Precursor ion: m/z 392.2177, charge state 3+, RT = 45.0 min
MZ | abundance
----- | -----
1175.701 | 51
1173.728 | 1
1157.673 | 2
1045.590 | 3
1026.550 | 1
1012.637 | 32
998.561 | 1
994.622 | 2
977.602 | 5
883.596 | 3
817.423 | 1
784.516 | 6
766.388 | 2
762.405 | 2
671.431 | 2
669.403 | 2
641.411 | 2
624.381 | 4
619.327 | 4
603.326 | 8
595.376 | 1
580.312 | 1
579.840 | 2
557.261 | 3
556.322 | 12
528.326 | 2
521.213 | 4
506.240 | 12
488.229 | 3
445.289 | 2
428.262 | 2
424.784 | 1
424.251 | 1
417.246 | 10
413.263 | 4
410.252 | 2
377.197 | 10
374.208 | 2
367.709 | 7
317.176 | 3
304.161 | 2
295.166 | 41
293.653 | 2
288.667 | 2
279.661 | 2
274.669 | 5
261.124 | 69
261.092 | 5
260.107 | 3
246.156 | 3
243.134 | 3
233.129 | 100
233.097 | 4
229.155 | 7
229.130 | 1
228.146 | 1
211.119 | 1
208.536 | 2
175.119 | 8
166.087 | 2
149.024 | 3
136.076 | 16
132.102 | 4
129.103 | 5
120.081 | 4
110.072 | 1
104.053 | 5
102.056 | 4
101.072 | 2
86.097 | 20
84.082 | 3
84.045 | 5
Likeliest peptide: ARISQLEMAR (confidence 99%)
Modified residues: none | Formula: C48H87N17O15S | Precursor error: +2.1 ppm | Intensity explained: 19% | From protein: Moesin (MSN, P26038) | Residues: 426-435 | Organism: Homo sapiens | Order not fixed by the main ion series: A1-R2, I3-S4
Identified fragments:
y1: 175.119
y2: 246.156
y3: 377.197
y4: 506.240
y5: 619.327
b2: 228.146
b4: 428.262
b5: 556.322
b6: 669.403
y2-NH3: 229.130
y4-H2O: 488.229
b2-NH3: 211.119
b4-H2O: 410.252
a5: 528.326
a6: 641.411
E-H2O immonium: 84.045
L/I immonium: 86.097
Q immonium: 101.072
E immonium: 102.056
M immonium: 104.053

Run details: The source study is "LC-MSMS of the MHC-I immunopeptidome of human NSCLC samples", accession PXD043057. organism=Homo sapiens. Conditions of this sample: material: lung tumor tissue; clinical group: non-small cell lung carcinoma; extract: MHC class I immunoprecipitation (W6/32), eluted peptides. No protease was added before measurement. Acquisition instrument: orbitrap.